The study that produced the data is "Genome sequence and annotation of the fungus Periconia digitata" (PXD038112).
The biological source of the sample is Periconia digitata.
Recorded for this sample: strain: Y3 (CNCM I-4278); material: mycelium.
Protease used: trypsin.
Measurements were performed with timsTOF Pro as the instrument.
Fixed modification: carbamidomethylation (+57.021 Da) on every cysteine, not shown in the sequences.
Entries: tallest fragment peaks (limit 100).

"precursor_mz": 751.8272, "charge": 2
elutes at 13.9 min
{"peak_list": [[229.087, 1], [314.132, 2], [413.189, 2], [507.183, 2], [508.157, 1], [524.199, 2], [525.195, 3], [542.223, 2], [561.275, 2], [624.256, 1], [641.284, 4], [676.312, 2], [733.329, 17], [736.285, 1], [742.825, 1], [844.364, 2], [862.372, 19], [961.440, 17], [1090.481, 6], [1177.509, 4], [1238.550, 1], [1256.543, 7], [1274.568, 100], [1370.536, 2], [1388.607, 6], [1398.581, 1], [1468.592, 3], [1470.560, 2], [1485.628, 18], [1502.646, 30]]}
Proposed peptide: NNPSEVEGDDDLAK, secure
Modifications: none | Elemental formula: C60H95N17O28 | Explained intensity: 84% | From protein: ENTH domain-containing protein (PDIGIT_LOCUS3739, A0A9W4XMP0) | Position in protein: 213-226 | Neutral mass: 1501.640 Da
Identified fragments:
m/z 314.132: int PSE
m/z 525.195: b5-17
m/z 624.256: b6-17
m/z 641.284: b6
m/z 676.312: y6
m/z 733.329: y7
m/z 742.825: p-18^2+
m/z 844.364: y8-18
m/z 862.372: y8
m/z 961.440: y9
m/z 1090.481: y10
m/z 1177.509: y11
m/z 1256.543: y12-18
m/z 1274.568: y12
m/z 1388.607: y13
m/z 1502.646: p